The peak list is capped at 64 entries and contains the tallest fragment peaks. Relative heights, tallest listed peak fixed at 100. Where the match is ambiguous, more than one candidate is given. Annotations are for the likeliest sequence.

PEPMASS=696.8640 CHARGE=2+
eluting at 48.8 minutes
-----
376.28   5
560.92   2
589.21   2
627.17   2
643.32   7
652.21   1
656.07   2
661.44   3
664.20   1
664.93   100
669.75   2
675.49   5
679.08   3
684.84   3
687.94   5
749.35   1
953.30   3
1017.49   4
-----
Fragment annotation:
ion	m/z
y1 +K[TMT6plex]	376.28
b3 +[TMT6plex]-SFY	627.17
b7	1017.49
parent-H2O++	687.94
Peptide: [TMT6plex]-SFYGM[Oxidation]ADK[TMT6plex] 90%
Formula: C57[13C]8H99N11[15N]2O18S
Error: -1.9 ppm
Explained intensity: 11%
Cleavages seen: 2 of 7
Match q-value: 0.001
Protein: Alpha-1,6-mannosyl-glycoprotein 2-beta-N-acetylglucosaminyltransferase (MGAT2, Q10469)
Taxon: Homo sapiens
Precursor neutral mass: 1391.713 Da
Residues whose order the peaks leave open: S1-Y3, G4-D7

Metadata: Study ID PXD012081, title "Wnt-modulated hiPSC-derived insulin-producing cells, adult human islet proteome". The origin of the sample is Homo sapiens. Conditions of this sample: run type: fraction series; material: hiPSC-derived pancreatic endocrine cells and adult pancreatic islets (mixed in TMT pool); extract: basic pH reversed-phase peptide fraction. Digested with trypsin. How were the spectra acquired? On Orbitrap Fusion, using CID. Fragment masses are of low resolution, good to about 0.5 m/z.